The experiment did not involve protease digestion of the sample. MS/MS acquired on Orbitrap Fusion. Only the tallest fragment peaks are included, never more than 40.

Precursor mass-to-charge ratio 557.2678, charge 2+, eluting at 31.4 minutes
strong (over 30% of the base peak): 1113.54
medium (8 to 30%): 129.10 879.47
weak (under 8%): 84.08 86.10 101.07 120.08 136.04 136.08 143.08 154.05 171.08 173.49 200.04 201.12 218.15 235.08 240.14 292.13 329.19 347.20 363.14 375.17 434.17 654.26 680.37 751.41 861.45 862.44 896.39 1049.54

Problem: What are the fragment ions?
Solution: 218.15 [y2 +KA], 347.20 [y3 +E], 680.37 [y6 +GYL], 751.41 [y7 +A], 879.47 [y8 +Q], 235.08 [b2 +SM[Oxidation]], 363.14 [b3 +Q], 434.17 [b4 +A], 654.26 [b6 +GY], 896.39 [b8 +LE], 201.12 [y2-NH3], 329.19 [y3-H2O], 861.45 [y8-H2O], 862.44 [y8-NH3], 171.08 [b2-CH4SO], 1113.54 [precursor], 292.13 [internal AGY], 84.08 [Imm-K-NH3], 86.10 [Imm-L/I], 101.07 [Imm-Q], 136.08 [Imm-Y]

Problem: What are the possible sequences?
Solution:
  SM[Oxidation]QAGYLEKA - 0.99

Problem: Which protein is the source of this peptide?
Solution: MAU2 chromatid cohesion factor homolog (MAU2, Q9Y6X3), residues 300 to 309.